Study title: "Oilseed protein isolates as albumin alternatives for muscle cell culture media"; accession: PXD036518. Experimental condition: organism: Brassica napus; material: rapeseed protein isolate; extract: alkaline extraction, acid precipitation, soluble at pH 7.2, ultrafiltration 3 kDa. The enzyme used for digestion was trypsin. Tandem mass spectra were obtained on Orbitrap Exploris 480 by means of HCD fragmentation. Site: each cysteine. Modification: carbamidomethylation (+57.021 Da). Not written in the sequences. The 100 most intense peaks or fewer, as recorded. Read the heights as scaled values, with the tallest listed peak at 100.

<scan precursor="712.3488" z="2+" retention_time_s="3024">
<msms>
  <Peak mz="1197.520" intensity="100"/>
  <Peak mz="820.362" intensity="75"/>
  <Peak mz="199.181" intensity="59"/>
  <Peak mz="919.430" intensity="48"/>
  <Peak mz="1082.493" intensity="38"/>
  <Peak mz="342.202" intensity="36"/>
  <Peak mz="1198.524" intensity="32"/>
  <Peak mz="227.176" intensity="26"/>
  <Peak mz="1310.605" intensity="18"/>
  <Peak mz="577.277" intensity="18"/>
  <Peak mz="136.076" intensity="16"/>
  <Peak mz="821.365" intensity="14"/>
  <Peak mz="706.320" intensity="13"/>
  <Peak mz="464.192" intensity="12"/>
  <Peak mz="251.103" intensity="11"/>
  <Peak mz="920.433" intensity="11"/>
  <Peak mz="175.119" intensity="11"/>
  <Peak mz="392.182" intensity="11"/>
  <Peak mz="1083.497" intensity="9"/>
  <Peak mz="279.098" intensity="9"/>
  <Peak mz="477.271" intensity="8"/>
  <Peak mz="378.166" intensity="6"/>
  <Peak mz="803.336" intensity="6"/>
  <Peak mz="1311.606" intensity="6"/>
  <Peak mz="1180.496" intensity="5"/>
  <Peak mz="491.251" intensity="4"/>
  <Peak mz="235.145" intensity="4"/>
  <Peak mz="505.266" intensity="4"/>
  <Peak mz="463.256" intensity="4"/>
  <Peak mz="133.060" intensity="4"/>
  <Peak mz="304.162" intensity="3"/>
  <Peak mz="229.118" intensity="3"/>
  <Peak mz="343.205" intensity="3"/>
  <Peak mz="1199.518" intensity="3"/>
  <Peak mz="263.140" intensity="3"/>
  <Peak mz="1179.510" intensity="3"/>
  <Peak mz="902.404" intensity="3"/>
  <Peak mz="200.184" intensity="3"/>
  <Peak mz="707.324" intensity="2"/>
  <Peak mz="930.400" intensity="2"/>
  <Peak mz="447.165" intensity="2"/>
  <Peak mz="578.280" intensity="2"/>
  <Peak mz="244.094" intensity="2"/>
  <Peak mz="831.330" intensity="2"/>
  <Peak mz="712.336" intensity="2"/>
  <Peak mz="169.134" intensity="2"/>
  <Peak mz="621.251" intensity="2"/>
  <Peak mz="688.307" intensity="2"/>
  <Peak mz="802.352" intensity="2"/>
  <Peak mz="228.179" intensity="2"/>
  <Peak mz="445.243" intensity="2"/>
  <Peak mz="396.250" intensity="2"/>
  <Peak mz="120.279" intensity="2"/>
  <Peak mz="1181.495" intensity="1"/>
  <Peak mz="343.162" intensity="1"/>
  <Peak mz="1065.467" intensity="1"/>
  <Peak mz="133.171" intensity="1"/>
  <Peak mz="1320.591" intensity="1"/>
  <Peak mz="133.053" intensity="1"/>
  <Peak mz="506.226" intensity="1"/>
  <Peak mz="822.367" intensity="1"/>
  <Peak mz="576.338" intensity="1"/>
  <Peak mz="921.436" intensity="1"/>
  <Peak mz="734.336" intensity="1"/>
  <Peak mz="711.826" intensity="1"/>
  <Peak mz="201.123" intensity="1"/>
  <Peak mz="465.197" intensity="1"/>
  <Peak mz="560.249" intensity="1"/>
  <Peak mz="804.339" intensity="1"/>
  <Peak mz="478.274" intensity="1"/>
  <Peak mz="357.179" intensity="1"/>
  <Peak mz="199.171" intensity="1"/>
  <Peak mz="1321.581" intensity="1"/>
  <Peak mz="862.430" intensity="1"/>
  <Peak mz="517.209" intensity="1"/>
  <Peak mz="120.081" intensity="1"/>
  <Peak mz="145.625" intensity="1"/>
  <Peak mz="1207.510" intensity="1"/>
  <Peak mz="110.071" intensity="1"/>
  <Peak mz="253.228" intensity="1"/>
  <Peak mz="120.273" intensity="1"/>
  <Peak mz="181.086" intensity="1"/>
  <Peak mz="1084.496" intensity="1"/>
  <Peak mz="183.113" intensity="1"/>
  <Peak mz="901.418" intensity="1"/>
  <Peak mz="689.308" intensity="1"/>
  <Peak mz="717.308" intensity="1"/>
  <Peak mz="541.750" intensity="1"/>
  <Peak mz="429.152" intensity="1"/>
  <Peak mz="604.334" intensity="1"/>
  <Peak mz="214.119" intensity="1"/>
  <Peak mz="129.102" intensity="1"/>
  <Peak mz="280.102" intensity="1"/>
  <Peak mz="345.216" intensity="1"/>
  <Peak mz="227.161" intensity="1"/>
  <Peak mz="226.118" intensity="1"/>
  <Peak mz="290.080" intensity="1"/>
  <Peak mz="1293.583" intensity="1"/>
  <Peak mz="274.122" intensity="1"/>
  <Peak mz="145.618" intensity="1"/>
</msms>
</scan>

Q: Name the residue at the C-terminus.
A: R, that is, arginine.

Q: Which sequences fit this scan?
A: ILDYVNELCER (near certain)

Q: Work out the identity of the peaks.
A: 175.119 [y1]; 304.162 [y2]; 464.192 [y3]; 577.277 [y4]; 706.320 [y5]; 820.362 [y6]; 919.430 [y7]; 1082.493 [y8]; 541.750 [y8^2]; 1197.520 [y9]; 1310.605 [y10]; 227.176 [b2]; 342.202 [b3]; 505.266 [b4]; 604.334 [b5]; 447.165 [y3-NH3]; 560.249 [y4-NH3]; 688.307 [y5-H2O]; 802.352 [y6-H2O]; 803.336 [y6-NH3]; 901.418 [y7-H2O]; 902.404 [y7-NH3]; 1065.467 [y8-NH3]; 1179.510 [y9-H2O]; 1180.496 [y9-NH3]; 1293.583 [y10-NH3]; 199.181 [a2]; 477.271 [a4]; 576.338 [a5]; 201.123 [int. LD-CO]; 214.119 [int. VN]; 229.118 [int. LD]; 235.145 [int. YV-CO]; 244.094 [int. NE]; 251.103 [int. DY-CO]; 263.140 [int. YV]; 274.122 [int. LC]; 279.098 [int. DY]; 290.080 [int. CE]; 343.162 [int. VNE]; 357.179 [int. NEL]; 378.166 [int. DYV]; 392.182 [int. LDY]; 491.251 [int. LDYV]; 506.226 [int. YVNE]; 517.209 [int. NELC]; 136.076 [Y immonium]; 200.184 [a2 isotope]; 228.179 [b2 isotope]; 280.102 [int. DY isotope]; 343.205 [b3 isotope]; 465.197 [y3 isotope]; 478.274 [a4 isotope]; 578.280 [y4 isotope]; 689.308 [y5-H2O isotope]; 707.324 [y5 isotope]; 804.339 [y6-NH3 isotope]; 821.365 [y6 isotope]; 822.367 [y6 2nd isotope]; 920.433 [y7 isotope]; 921.436 [y7 2nd isotope]; 1083.497 [y8 isotope]; 1084.496 [y8 2nd isotope]; 1181.495 [y9-NH3 isotope]; 1198.524 [y9 isotope]; 1199.518 [y9 2nd isotope]; 1311.606 [y10 isotope]

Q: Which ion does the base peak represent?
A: For m/z 1197.520, the assignment is y9: the last 9 residues (DYVNELCER), charge 1+.